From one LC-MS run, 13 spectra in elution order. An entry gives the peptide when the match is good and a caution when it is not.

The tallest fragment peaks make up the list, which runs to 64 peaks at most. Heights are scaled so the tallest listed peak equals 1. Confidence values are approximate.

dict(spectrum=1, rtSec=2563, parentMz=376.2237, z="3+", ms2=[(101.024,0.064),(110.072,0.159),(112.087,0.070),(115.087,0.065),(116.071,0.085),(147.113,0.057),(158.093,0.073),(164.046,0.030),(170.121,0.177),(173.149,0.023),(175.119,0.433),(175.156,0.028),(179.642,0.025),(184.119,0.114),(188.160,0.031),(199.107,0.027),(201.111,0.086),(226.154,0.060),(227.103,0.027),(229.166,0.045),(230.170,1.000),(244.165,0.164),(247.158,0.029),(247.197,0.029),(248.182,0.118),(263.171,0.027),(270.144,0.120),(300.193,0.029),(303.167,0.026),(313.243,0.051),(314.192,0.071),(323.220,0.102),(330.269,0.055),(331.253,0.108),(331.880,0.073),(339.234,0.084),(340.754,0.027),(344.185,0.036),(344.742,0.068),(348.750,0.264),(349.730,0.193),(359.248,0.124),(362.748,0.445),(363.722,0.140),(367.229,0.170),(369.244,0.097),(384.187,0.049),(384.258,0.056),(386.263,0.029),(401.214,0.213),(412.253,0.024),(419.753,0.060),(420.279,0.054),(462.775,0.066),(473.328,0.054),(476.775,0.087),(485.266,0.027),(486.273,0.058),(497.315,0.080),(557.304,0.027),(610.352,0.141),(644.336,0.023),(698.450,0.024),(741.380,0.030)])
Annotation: nothing assigned
Leading candidate: no confident match

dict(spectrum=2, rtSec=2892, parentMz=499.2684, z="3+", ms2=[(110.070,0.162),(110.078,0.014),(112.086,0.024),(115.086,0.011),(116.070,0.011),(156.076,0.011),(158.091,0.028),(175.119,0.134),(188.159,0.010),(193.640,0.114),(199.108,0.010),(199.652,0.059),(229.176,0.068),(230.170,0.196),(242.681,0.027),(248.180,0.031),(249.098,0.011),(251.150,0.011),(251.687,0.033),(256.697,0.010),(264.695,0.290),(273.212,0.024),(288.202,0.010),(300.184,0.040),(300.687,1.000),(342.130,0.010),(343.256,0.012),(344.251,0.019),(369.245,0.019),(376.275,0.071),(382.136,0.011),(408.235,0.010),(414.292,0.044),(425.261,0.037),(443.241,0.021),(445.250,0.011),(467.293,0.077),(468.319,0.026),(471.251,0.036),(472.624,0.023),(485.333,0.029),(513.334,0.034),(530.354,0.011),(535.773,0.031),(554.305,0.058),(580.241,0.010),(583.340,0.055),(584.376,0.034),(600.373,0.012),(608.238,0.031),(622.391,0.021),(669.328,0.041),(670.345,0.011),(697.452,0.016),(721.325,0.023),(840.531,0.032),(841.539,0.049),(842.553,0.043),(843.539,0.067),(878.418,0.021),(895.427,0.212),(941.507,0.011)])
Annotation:
y1+ 175.12
y2+ 288.20
y6+ 895.43
b1++ 193.64
b2++ 251.15
b3+ 600.37
b3++ 300.69
y1-NH3+ 158.09
y6-NH3+ 878.42
b3-NH3+ 583.34
int. EEWY 608.24
imm R-NH3 112.09
tag ion 230.17
Leading candidate: [TMT6plex]-RDVEEWYIR selected as M+1 (prob. 80%)

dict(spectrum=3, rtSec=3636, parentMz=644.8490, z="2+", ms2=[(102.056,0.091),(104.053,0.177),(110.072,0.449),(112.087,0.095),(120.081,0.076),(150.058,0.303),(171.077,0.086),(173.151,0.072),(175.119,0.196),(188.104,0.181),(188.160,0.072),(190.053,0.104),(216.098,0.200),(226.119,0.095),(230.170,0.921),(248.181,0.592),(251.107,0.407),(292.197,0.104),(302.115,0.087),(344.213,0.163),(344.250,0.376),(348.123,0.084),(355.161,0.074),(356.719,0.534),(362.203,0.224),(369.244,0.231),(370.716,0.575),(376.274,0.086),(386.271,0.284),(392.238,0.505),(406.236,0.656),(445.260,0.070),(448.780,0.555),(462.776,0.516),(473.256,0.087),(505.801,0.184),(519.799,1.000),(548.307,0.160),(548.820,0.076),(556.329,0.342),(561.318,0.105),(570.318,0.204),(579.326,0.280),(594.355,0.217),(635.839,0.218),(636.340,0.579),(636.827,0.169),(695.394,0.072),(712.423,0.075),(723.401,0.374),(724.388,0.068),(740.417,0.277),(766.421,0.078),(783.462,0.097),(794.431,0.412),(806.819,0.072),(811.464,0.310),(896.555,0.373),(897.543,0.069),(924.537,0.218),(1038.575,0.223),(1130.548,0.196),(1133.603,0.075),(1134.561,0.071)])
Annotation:
y1+ 150.06
y2+ 251.11
b1+ 386.27
b4+ 740.42
b4++ 370.72
b5+ 811.46
b5++ 406.24
b6+ 924.54
b6++ 462.78
b7+ 1038.58
b7++ 519.80
b8++ 570.32
y3-NH3+ 348.12
b3-NH3+ 594.36
b4-NH3+ 723.40
b4-NH3++ 362.20
b5-NH3+ 794.43
b8-H2O++ 561.32
a5+ 783.46
a6+ 896.56
precursor-H2O++ 635.84
precursor-NH3++ 636.34
int. NT-CO 188.10
int. NT 216.10
int. PQ 226.12
int. PQE 355.16
imm E 102.06
imm M 104.05
imm R-NH3 112.09
tag ion 230.17
Leading candidate: [TMT6plex]-RPQEALNTM (prob. 99%)
Calculated monoisotopic mass: 1287.6808 Da
Mass error: +2.0 ppm
Explained intensity: 60%
From protein: Complement C3 (C3, A0ABI8ASN1)
Residues: 1454-1462

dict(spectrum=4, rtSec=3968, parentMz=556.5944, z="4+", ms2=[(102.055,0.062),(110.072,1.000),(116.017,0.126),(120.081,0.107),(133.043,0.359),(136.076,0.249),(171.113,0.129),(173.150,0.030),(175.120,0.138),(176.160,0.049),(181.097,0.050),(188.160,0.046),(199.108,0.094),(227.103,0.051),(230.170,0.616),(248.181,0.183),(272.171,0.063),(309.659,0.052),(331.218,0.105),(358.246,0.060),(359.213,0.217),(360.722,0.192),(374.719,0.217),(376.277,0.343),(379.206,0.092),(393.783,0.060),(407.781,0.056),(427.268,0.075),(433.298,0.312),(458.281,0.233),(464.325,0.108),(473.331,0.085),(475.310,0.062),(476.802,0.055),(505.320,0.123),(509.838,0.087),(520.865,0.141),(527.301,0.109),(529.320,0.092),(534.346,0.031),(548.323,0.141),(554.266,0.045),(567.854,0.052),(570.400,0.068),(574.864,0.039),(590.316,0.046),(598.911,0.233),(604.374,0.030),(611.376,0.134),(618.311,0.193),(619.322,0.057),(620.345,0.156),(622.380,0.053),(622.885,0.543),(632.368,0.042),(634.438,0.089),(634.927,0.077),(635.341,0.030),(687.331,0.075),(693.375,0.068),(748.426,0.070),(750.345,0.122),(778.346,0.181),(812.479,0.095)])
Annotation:
y1+ 376.28
y2+ 505.32
y3+ 620.35
y4++ 379.21
b2++ 358.25
b3++ 407.78
b4++ 464.33
b5++ 520.87
b6++ 570.40
b7++ 598.91
imm E 102.06
imm H 110.07
tag ion 230.17
Leading candidate: [TMT6plex]-K[TMT6plex]QVLLVGAPTHDEK[TMT6plex] selected as M+1 (prob. 99%)
Calculated monoisotopic mass: 2221.3403 Da
Explained intensity: 34%
From protein: Phosphatidylinositol-glycan-specific phospholipase D (GPLD1, A0ABI7ZE68)
Residues: 662-675

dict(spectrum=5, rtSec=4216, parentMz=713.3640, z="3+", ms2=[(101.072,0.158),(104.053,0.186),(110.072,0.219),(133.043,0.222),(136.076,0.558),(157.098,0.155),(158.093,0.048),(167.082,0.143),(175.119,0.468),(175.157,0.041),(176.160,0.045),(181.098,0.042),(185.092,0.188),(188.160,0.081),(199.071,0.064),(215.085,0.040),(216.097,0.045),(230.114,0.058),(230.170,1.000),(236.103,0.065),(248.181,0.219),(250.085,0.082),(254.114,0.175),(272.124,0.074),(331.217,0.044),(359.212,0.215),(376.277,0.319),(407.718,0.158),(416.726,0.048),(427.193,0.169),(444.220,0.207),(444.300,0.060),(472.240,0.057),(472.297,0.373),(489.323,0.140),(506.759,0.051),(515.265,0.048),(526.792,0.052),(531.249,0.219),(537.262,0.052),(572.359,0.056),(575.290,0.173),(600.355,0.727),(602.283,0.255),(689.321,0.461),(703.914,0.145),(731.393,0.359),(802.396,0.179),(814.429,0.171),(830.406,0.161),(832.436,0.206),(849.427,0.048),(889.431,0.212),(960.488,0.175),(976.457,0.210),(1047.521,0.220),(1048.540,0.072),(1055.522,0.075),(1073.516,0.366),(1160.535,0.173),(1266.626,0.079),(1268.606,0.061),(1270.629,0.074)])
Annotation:
y1+ 175.12
y4+ 444.22
y5+ 531.25
y6+ 602.28
y7+ 689.32
y8+ 802.40
y9+ 889.43
y10+ 976.46
b1+ 359.21
b2+ 472.30
b3+ 600.36
b4+ 731.39
b5+ 832.44
b6+ 960.49
b7+ 1047.52
y1-NH3+ 158.09
y4-NH3+ 427.19
b5-H2O+ 814.43
a1+ 331.22
a2+ 444.30
a3+ 572.36
int. SP-CO 157.10
int. SP-H2O 167.08
int. SP 185.09
int. QS 216.10
int. TQ 230.11
imm Q 101.07
imm M 104.05
tag ion 230.17
Leading candidate: [TMT6plex]-EIQMTQSP[Oxidation]SSLSASPGDR selected as M+2 (prob. 90%)
Calculated monoisotopic mass: 2135.0368 Da
Explained intensity: 62%

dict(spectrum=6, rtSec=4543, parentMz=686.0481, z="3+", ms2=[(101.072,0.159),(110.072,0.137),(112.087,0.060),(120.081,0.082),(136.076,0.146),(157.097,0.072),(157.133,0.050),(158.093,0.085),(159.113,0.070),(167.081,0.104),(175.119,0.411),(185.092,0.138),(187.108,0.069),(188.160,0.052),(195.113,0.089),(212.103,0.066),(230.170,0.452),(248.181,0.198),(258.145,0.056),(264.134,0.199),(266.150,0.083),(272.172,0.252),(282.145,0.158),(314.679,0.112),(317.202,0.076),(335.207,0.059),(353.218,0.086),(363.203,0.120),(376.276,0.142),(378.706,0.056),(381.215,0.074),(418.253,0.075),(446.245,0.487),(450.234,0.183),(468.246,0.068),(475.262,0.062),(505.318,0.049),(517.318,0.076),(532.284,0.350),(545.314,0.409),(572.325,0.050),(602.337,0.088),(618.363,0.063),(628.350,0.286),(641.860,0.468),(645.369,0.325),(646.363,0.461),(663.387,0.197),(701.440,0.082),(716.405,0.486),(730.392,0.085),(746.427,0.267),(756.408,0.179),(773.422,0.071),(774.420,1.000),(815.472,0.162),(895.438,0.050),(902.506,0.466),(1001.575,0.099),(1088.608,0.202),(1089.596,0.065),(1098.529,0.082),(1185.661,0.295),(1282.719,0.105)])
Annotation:
y1+ 175.12
y4+ 475.26
y5+ 532.28
y6+ 645.37
y7+ 716.41
y8+ 815.47
y9+ 902.51
y10+ 1001.58
y11+ 1088.61
y12+ 1185.66
y13+ 1282.72
y13++ 641.86
y15++ 756.41
b1+ 317.20
b2+ 446.25
b3+ 545.31
b4+ 646.36
b5+ 774.42
y1-NH3+ 158.09
b4-H2O+ 628.35
a2+ 418.25
a3+ 517.32
a4+ 618.36
a5+ 746.43
int. PS-CO 157.10
int. SV-CO 159.11
int. PS-H2O 167.08
int. PS 185.09
int. SV 187.11
int. PP 195.11
int. SVA 258.15
int. PPS-H2O 264.13
int. PPS 282.15
int. PPSV 381.22
int. PPSVS 468.25
imm Q 101.07
imm R-NH3 112.09
tag ion 230.17
Leading candidate: [TMT6plex]-SEVTQPPSVSVALGQTAR (prob. 99%)
Calculated monoisotopic mass: 2055.1163 Da
Mass error: +3.0 ppm
Explained intensity: 77%

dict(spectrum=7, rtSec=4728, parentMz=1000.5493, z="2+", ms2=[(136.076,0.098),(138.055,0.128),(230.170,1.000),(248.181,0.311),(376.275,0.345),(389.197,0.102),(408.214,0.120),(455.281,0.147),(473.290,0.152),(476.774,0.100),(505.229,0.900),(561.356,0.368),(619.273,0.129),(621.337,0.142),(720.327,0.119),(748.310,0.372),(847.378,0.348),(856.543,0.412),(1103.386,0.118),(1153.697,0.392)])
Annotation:
y1+ 376.28
y3+ 561.36
y6+ 856.54
y9+ 1153.70
b2+ 505.23
b3+ 619.27
b4+ 748.31
b5+ 847.38
tag ion 230.17
Leading candidate: [TMT6plex]-C[Carbamidomethyl]N[Deamidated]NEVPTVPVVGQK[TMT6plex] (prob. 95%)
Calculated monoisotopic mass: 1999.0814 Da
Mass error: +1.3 ppm
Explained intensity: 74%
From protein: Pregnancy zone protein-like (PZP, A0ABI7YCX2)
Residues: 890-903

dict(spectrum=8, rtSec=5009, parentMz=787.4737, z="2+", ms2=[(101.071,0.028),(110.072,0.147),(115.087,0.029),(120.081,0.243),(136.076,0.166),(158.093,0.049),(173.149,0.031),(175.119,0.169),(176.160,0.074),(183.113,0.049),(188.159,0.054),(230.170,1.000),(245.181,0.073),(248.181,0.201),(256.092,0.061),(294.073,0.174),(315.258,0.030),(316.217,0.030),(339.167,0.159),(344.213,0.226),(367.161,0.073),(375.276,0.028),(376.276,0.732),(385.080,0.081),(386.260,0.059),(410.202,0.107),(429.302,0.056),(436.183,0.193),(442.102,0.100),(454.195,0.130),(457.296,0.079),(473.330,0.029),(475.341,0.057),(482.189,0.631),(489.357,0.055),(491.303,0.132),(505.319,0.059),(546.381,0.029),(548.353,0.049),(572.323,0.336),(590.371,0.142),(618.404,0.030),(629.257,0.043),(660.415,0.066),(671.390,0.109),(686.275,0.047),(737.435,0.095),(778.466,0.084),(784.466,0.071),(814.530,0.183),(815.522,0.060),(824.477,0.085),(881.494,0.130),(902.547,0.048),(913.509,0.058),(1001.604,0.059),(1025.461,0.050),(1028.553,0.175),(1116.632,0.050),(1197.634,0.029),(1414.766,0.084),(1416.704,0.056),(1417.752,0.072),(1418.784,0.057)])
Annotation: nothing assigned
Leading candidate: no reliable match

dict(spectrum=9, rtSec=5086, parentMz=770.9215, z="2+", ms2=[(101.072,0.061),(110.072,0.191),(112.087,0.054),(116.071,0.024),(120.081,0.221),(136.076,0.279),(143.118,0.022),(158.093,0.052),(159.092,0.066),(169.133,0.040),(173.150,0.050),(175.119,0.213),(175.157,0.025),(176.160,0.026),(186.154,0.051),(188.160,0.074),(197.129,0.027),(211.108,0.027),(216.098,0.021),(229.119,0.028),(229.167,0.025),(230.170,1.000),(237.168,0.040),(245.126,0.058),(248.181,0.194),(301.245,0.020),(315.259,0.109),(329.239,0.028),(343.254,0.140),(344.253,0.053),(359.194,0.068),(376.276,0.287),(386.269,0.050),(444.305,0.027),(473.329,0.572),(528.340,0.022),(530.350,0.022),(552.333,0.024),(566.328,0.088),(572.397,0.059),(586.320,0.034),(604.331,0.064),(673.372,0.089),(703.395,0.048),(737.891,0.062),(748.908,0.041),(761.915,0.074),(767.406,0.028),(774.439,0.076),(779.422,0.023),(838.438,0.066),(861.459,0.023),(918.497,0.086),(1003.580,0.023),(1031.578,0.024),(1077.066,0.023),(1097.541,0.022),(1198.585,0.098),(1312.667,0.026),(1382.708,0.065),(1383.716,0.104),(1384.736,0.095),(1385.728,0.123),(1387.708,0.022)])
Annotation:
y1+ 175.12
y7+ 767.41
y8+ 838.44
y10+ 1097.54
y11+ 1198.59
b1+ 343.25
b2+ 444.31
b3+ 604.33
b4+ 703.40
b5+ 774.44
b6+ 861.46
b7+ 918.50
b8+ 1031.58
y1-NH3+ 158.09
y2-NH3+ 245.13
b3-H2O+ 586.32
a1+ 315.26
a8+ 1003.58
precursor-H2O++ 761.92
int. ASG 216.10
int. SGLT 359.19
imm R-NH3 112.09
imm F 120.08
tag ion 230.17
Leading candidate: [TMT6plex]-LTC[Carbamidomethyl]VASGLTFSR (prob. 75%)

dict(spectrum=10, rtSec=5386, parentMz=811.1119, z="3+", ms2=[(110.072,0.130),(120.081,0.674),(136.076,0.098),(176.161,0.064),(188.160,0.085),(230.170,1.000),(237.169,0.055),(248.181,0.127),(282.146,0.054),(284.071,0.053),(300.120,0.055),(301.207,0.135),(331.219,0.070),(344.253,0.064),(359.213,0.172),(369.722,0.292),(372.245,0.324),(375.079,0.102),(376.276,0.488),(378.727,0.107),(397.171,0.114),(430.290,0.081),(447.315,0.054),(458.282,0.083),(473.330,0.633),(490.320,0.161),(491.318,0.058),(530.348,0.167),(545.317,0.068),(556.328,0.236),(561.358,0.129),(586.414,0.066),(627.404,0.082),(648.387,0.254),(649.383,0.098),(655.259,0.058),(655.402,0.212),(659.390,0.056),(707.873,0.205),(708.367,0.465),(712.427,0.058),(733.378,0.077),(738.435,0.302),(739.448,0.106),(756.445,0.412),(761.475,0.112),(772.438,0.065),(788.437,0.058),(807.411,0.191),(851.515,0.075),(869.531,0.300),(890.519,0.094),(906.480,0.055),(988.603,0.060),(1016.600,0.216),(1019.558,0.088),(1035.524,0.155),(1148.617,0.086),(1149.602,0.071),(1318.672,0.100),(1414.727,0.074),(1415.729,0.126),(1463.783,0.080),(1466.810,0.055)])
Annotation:
y1+ 376.28
y2+ 490.32
y3+ 561.36
y4+ 648.39
y5+ 761.48
y6+ 890.52
y7+ 1019.56
y10+ 1318.67
y11+ 1415.73
y11++ 708.37
b1+ 301.21
b2+ 372.25
b4+ 556.33
b5+ 655.40
b6+ 756.45
b7+ 869.53
b8+ 1016.60
b6-H2O+ 738.44
b7-H2O+ 851.52
a2+ 344.25
a5+ 627.40
a8+ 988.60
int. PPS 282.15
int. PSN[Deamidated] 300.12
int. PPSN[Deamidated] 397.17
int. PPSN[Deamidated]EE 655.26
imm F 120.08
tag ion 230.17
Leading candidate: [TMT6plex]-AAPSVTLFPPSN[Deamidated]EELSANK[TMT6plex] (prob. 95%)
Calculated monoisotopic mass: 2430.3048 Da
Mass error: +3.7 ppm
Explained intensity: 61%

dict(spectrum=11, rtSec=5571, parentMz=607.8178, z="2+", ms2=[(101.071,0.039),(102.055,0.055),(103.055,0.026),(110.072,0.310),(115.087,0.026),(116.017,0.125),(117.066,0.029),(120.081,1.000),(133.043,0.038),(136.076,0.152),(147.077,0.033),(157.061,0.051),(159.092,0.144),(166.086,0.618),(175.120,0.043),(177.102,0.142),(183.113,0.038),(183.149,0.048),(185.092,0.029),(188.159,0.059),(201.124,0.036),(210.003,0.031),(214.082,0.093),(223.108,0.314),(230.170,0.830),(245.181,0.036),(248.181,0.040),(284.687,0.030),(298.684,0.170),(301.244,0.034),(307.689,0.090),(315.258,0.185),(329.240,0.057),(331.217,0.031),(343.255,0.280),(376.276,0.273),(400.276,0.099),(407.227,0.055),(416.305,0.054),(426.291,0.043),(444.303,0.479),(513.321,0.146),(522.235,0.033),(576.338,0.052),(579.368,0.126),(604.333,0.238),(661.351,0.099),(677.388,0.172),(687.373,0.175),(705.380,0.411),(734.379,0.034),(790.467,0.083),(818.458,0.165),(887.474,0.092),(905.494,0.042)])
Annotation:
y1+ 166.09
y2+ 223.11
b1+ 343.26
b2+ 444.30
b3+ 604.33
b4+ 705.38
b5+ 818.46
b6+ 905.49
b2-H2O+ 426.29
b4-H2O+ 687.37
a1+ 315.26
a2+ 416.31
a3+ 576.34
a4+ 677.39
a5+ 790.47
int. LS-H2O 183.11
int. LS 201.12
imm F 120.08
imm C(cam) 133.04
tag ion 230.17
Leading candidate: [TMT6plex]-LTC[Carbamidomethyl]TLSSGF (prob. 99%)
Calculated monoisotopic mass: 1213.6216 Da
Mass error: -0.4 ppm
Explained intensity: 65%

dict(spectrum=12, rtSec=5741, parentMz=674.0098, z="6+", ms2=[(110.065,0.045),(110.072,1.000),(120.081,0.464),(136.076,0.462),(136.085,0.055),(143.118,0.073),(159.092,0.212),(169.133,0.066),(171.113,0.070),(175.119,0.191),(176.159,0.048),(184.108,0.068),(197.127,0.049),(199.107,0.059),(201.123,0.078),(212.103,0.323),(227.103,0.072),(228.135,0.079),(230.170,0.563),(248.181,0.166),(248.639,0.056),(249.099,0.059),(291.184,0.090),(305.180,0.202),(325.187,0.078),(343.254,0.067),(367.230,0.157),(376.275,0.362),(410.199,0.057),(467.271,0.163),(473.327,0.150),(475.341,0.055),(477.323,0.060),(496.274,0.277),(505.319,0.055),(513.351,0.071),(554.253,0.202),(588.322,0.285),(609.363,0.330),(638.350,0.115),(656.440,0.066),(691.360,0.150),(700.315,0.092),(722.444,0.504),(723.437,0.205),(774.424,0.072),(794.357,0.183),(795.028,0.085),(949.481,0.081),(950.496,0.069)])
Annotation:
y1+ 175.12
y4+ 588.32
y7+ 949.48
y19+++ 794.36
b1+ 367.23
b2+ 496.27
b2++ 248.64
b3+ 609.36
b3++ 305.18
b4+ 722.44
b6++ 467.27
b9++ 638.35
int. VA-CO 143.12
int. VA 171.11
int. PN-CO 184.11
int. PE-CO 199.11
int. PN 212.10
int. PE 227.10
int. NL 228.14
int. LPN 325.19
int. PNLND 554.25
imm H 110.07
imm F 120.08
imm Y 136.08
tag ion 230.17
Leading candidate: [TMT6plex]-HELLPNLNDIVAVGPEHFYATNDHYFVDHYLR selected as M+1 (prob. 85%)
Calculated monoisotopic mass: 4037.0063 Da
Explained intensity: 71%
From protein: Paraoxonase (PON1, A0ABI7WBS0)
Residues: 161-192

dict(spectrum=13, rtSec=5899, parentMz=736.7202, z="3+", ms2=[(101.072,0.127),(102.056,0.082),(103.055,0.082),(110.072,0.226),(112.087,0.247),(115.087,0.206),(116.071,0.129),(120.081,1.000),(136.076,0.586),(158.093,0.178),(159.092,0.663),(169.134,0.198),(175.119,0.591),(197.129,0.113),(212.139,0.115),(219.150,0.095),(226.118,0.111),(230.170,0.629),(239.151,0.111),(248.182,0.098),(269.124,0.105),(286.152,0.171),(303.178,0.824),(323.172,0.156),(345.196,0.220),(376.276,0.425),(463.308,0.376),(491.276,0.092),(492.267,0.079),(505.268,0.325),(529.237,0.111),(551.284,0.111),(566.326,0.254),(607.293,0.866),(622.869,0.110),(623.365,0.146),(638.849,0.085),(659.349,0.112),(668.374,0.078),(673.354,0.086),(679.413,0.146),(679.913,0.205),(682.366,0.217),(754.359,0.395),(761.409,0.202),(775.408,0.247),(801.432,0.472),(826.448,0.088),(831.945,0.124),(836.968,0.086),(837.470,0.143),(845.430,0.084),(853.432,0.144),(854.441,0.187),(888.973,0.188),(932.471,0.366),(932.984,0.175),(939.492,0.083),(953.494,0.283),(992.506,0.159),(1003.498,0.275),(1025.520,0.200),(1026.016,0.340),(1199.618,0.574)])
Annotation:
y1+ 175.12
y2+ 303.18
y5+ 659.35
y6+ 845.43
y8+ 1003.50
y10+ 1199.62
y13++ 801.43
b1+ 345.20
b2+ 492.27
b3+ 607.29
b4+ 754.36
b5+ 853.43
b6++ 505.27
b9++ 638.85
b10++ 682.37
b11++ 775.41
b12++ 831.95
b13++ 888.97
b14++ 953.49
y1-NH3+ 158.09
y2-NH3+ 286.15
y4-NH3+ 529.24
b6-NH3+ 992.51
b10-H2O++ 673.35
int. PV-CO 169.13
int. PV 197.13
imm Q 101.07
imm E 102.06
imm R-NH3 112.09
imm F 120.08
imm W 159.09
tag ion 230.17
Leading candidate: [TMT6plex]-DFDFVRPVASWLNEQR (prob. 75%)

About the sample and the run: Sample organism: Felis catus. The sample: material: serum. Protein cleavage by trypsin. The experiment used Q Exactive as its mass spectrometer.